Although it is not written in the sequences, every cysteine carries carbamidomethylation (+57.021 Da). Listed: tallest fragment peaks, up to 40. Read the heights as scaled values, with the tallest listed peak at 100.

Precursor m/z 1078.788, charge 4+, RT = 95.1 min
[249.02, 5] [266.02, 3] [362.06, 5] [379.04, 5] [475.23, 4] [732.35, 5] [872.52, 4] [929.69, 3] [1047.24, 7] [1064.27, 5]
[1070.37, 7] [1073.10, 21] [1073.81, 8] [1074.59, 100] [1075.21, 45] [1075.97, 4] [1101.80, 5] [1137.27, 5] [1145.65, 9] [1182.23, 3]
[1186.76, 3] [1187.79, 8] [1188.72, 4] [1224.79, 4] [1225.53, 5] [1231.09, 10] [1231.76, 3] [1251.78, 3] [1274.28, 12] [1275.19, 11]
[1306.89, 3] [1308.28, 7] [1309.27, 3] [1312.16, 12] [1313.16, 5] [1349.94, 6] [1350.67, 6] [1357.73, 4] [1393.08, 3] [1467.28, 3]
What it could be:
#1 QHILMQQMLQEFAVNEVKPLAADVDEEERFPEETVAK | 90%
Chemical formula: C189H299N49O62S2
Explained intensity: 59%
Bonds covered: 13 of 36
Taxon: Filifactor alocis
Peaks accounted for: 249.02 [b2-NH3], 266.02 [b2], 379.04 [b3], 475.23 [b4-NH3], 732.35 [y12^2], 872.52 [y23^3], 1073.10 [y19^2], 1074.59 [precursor-H2O^4], 1101.80 [y29^3], 1137.27 [y20^2], 1145.65 [y30^3], 1186.76 [y21^2], 1231.09 [y32^3], 1274.28 [y33^3], 1308.28 [y23^2], 1312.16 [y34^3], 1357.73 [y24^2], 1393.08 [y25^2]

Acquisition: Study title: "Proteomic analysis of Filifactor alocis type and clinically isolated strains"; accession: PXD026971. Source organism: Filifactor alocis. enzyme=trypsin. The spectra come from Orbitrap Fusion, and fragmentation was by HCD. The fragment scans are low resolution (about ±0.5 m/z).